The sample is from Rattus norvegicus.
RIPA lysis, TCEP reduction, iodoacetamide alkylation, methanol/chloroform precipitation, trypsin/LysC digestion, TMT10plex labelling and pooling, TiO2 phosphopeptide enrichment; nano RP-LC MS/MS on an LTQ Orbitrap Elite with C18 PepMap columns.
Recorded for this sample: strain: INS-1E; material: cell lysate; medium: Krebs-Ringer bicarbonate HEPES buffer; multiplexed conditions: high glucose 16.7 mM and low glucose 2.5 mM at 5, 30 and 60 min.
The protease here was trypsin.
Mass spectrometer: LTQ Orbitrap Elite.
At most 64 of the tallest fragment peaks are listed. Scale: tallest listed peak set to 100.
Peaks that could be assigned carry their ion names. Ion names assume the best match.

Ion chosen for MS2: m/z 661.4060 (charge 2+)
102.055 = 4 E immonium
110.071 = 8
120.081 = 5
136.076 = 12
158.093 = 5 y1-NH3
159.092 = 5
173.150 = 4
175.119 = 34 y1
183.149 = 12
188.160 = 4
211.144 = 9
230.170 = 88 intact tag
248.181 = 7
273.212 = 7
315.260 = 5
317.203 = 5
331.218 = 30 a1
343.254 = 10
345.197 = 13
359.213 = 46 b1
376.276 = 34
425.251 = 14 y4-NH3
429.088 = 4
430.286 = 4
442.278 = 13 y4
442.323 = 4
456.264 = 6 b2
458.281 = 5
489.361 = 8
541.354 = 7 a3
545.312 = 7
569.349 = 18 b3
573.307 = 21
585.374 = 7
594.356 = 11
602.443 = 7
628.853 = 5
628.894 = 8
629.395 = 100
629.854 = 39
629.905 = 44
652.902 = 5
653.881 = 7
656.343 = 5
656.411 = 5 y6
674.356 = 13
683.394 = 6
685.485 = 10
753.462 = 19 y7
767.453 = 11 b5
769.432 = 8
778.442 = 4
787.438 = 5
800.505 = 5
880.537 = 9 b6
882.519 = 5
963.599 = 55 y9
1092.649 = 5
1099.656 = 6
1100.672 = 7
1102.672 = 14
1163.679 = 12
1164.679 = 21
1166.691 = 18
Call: [+229.1629]-EPLPTLPLGR
Estimated confidence: 0.99
Other candidates: none close
Chemical formula: C58[13C]4H105N14[15N]O16 | Precursor error: +0.5 ppm | Matched intensity: 39% | Bonds covered: 7 of 9 | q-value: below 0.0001 | Measured neutral mass: 1320.797 Da | Residues the ladder does not order: P7-G9